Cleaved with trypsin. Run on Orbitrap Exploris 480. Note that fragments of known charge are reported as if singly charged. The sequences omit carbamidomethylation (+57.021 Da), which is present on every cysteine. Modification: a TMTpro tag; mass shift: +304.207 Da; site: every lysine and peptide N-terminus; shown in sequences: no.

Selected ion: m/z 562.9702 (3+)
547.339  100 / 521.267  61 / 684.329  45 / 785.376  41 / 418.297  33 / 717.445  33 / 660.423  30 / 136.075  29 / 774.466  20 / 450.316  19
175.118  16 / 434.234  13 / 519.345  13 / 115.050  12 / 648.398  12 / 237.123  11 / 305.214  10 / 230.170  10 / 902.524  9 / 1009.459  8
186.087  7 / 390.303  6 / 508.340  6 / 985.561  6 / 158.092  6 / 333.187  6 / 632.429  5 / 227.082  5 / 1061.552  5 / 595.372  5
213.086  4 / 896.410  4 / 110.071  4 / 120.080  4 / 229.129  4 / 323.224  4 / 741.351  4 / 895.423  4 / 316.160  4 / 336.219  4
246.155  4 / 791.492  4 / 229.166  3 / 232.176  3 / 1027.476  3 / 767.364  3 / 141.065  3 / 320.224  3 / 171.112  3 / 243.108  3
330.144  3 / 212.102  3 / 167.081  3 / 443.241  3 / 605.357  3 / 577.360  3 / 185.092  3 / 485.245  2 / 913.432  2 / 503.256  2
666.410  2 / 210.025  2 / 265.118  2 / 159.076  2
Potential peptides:
1. LELGGQTYSTSAR [0.99]
Modified residues: only the fixed ones
Mass error: -1.3 ppm
Intensity explained: 82%
Bonds covered: 12 of 12
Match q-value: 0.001
Precursor neutral mass: 1685.889 Da
Residues whose order the peaks leave open: none
Explained peaks:
mz,ion
115.05,internal GG
136.08,imm. Y
141.07,internal SA-H2O
158.09,y1-NH3+
159.08,internal SA
171.11,internal LG
175.12,y1+
186.09,internal GQ
229.13,y2-NH3+
237.12,internal TY-CO
243.11,internal GGQ
246.16,y2+
265.12,internal TY
305.21,intact tag
316.16,y3-NH3+
333.19,y3+
390.30,a1+
418.30,b1+
434.23,y4+
503.26,y5-H2O+
519.35,a2+
521.27,y5+
547.34,b2+
632.43,a3+
660.42,b3+
684.33,y6+
717.45,b4+
767.36,y7-H2O+
774.47,b5+
785.38,y7+
895.42,y8-H2O+
896.41,y8-NH3+
902.52,b6+
913.43,y8+
985.56,b7-H2O+
1009.46,y10-H2O+
1027.48,y10+